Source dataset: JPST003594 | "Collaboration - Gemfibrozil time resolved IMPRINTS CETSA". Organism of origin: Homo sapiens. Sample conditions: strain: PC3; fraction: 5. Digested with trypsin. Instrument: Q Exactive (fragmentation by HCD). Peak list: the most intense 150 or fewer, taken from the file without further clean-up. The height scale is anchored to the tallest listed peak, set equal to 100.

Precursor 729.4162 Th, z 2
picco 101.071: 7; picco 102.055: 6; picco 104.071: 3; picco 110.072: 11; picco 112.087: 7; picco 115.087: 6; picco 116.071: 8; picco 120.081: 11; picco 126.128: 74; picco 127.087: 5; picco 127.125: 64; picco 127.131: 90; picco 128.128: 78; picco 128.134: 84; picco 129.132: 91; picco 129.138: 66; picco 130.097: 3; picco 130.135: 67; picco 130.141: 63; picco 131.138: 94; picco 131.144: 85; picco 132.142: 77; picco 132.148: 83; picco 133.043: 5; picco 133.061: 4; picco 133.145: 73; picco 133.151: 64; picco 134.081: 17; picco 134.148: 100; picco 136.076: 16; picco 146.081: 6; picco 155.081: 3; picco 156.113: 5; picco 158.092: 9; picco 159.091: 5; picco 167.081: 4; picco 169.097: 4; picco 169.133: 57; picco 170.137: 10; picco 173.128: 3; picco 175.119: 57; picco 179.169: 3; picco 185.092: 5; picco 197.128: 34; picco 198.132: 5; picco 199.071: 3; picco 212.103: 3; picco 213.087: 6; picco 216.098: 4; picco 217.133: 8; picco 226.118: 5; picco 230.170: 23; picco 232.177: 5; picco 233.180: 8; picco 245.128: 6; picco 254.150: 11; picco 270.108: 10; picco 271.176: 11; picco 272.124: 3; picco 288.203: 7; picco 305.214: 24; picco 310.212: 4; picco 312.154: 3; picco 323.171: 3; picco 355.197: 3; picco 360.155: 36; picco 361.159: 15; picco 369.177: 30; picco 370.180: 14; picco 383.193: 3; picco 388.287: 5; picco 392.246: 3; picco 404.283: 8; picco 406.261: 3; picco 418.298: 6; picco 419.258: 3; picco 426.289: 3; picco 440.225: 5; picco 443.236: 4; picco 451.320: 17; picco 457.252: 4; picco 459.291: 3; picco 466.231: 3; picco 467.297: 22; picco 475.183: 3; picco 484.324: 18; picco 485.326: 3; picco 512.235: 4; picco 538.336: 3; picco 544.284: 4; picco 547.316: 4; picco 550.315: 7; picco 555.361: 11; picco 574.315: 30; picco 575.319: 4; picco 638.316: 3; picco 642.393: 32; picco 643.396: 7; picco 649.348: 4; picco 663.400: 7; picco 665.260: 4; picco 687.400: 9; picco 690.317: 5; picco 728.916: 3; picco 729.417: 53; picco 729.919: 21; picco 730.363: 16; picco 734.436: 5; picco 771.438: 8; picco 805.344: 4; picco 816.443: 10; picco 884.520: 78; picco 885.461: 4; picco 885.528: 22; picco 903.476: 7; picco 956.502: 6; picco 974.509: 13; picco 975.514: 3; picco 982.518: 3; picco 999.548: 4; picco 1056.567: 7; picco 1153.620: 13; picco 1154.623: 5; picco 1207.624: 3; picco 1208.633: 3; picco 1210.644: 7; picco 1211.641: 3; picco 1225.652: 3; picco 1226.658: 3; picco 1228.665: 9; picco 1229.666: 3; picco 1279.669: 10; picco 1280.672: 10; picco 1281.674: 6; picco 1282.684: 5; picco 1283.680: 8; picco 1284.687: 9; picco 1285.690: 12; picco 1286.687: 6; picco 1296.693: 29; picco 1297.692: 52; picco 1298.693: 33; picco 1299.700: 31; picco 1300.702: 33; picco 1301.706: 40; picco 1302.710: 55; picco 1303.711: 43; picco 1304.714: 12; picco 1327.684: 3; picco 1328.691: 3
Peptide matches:
1. (+304.21)-PGDLESAPVLR [high]
Modified residues: a TMTpro tag on the N-terminus | Elemental formula: C58[13C]7H109N15[15N]2O20 | Intensity explained: 63% | Backbone bonds with an ion: 9 of 10 | From protein: Cation-independent mannose-6-phosphate receptor (IGF2R, P11717) | Residues: 588-598 | Organism: Homo sapiens | Measured neutral mass: 1456.818 Da | Order not fixed by the main ion series: P8-V9
Annotated peaks: {"102.06": "immonium E", "112.09": "immonium R-NH3", "126.13": "reporter", "127.13": "reporter", "127.13": "reporter", "128.13": "reporter", "128.13": "reporter", "129.13": "reporter", "129.14": "reporter", "130.14": "reporter", "130.14": "reporter", "131.14": "reporter", "131.14": "reporter", "132.14": "reporter", "132.15": "reporter", "133.15": "reporter", "133.15": "reporter", "134.15": "reporter", "158.09": "y1-NH3", "175.12": "y1", "271.18": "y2-NH3", "288.20": "y2", "305.21": "whole tag", "310.21": "int(PVL)", "355.20": "int(SAPV)", "459.29": "b2", "467.30": "y4-NH3", "484.32": "y4", "485.33": "y4 isotope", "538.34": "y5-NH3", "555.36": "y5", "574.32": "b3", "575.32": "b3 isotope", "642.39": "y6", "643.40": "y6 isotope", "687.40": "b4", "729.42": "precursor++", "729.92": "precursor++ isotope", "771.44": "y7", "816.44": "b5", "884.52": "y8", "885.46": "b6-H2O", "885.53": "y8 isotope", "903.48": "b6", "956.50": "b7-H2O", "974.51": "b7", "975.51": "b7 isotope", "982.52": "y9-NH3", "999.55": "y9", "1056.57": "y10"}